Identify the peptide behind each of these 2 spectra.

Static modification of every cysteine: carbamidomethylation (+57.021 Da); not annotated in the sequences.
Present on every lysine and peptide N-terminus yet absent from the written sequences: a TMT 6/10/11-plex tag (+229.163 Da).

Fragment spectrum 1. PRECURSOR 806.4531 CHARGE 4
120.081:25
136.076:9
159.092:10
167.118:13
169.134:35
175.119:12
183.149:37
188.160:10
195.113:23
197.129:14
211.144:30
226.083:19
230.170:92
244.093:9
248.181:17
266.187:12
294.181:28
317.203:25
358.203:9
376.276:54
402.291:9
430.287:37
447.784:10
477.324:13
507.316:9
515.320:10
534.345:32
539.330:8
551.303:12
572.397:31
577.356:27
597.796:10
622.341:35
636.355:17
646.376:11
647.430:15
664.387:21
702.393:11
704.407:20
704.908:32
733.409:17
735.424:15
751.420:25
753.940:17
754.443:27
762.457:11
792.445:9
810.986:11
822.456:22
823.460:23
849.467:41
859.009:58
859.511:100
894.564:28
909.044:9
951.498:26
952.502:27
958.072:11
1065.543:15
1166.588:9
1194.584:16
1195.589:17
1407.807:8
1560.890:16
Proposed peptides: {"SAYALGGLGSGICPNKETLIDLGTK": "90%"}
Calculated mass: 3221.7938 Da | Error: -3.3 ppm | Bond coverage: 11 of 24 | From protein: Carbamoyl-phosphate synthase [ammonia], mitochondrial (Cps1, Q8C196) | Protein positions: 588-612 | Residues the ladder does not order: A2-Y3, L8-I20
Assignments: immonium Y at 136.076, tag ion at 230.170, b1 at 317.203, y1 at 376.276, y2 at 477.324, y3 at 534.345, b3 at 551.303, b4 at 622.341, y4 at 647.430, b5 at 735.424, y5 at 762.457, b6 at 792.445, b7 at 849.467

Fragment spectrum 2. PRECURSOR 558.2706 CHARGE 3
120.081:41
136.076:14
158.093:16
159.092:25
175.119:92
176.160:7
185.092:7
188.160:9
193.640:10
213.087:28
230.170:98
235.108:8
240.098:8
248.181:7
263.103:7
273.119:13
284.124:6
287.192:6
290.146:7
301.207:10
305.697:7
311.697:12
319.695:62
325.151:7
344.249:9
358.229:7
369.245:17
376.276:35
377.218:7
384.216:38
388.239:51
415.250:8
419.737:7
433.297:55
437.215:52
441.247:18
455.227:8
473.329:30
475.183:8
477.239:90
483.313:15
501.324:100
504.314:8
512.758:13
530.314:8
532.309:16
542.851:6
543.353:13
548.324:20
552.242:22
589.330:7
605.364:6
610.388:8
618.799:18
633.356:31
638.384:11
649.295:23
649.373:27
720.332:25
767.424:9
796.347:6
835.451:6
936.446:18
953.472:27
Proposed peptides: {"RYTMGDAPDFDR": "99%"}
Calculated mass: 1671.7878 Da | Error: +1.3 ppm | Bond coverage: 7 of 11 | Residues the ladder does not order: Y2-D6
Assignments: immonium F at 120.081, immonium Y at 136.076, y1-NH3 at 158.093, y1 at 175.119, b1²⁺ at 193.640, tag ion at 230.170, y2-NH3 at 273.119, int(DAP) at 284.124, y2 at 290.146, y5²⁺ at 325.151, y3 at 437.215, int(PDFD) at 475.183, b6²⁺ at 477.239, b7²⁺ at 512.758, b2-NH3 at 532.309, y4 at 552.242, b9²⁺ at 618.799, b3-NH3 at 633.356, y5 at 649.295, y6 at 720.332, b6-NH3 at 936.446, b6 at 953.472

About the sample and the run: Species sampled: Mus musculus. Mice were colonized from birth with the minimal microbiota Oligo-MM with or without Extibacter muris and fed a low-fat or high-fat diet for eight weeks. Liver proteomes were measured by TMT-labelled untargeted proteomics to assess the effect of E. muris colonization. Digested with trypsin. Spectra from Q Exactive HF.